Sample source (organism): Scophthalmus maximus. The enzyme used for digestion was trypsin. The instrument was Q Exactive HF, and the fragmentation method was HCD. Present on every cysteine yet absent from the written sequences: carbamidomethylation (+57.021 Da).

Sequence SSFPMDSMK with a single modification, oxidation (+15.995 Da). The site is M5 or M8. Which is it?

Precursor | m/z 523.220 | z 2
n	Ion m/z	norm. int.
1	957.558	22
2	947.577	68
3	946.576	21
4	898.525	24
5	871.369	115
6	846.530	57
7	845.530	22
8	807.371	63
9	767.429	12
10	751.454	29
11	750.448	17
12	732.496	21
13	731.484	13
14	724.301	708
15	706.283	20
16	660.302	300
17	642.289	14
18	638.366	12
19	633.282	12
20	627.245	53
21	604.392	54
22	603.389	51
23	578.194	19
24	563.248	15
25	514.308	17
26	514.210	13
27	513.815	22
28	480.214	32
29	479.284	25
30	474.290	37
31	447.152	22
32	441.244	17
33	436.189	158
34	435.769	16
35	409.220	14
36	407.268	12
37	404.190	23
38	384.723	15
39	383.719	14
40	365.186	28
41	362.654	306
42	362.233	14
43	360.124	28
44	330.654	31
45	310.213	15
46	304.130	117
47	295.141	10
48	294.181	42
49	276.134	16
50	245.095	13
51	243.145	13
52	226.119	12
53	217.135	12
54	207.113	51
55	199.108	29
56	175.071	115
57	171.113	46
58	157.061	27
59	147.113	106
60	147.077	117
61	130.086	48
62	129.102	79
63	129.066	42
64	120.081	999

The assignment to M5 agrees with y3 at 365.186 and y4 at 480.214, while the assignment to M8 does not. Result: site M5, SSFPM(+15.99)DSMK.

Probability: 98%
Interpreted peaks: imm. F = 120.081 | y1-H2O = 129.102 | y1-NH3 = 130.086 | a2 = 147.077 | y1 = 147.113 | b2-H2O = 157.061 | b2 = 175.071 | int(PM(+15.99)) = 245.095 | b3-H2O = 304.130 | y6-CH4SO++ = 330.654 | int(PM(+15.99)D) = 360.124 | y6++ = 362.654 | y3 = 365.186 | y7-CH4SO++ = 404.190 | y7++ = 436.189 | int(PM(+15.99)DS) = 447.152 | y4 = 480.214 | p-H2O++ = 514.210 | y5-CH4SO = 563.248 | int(PM(+15.99)DSM) = 578.194 | y5 = 627.245 | y6-CH4SO = 660.302 | y6 = 724.301 | y7-CH4SO = 807.371 | y7 = 871.369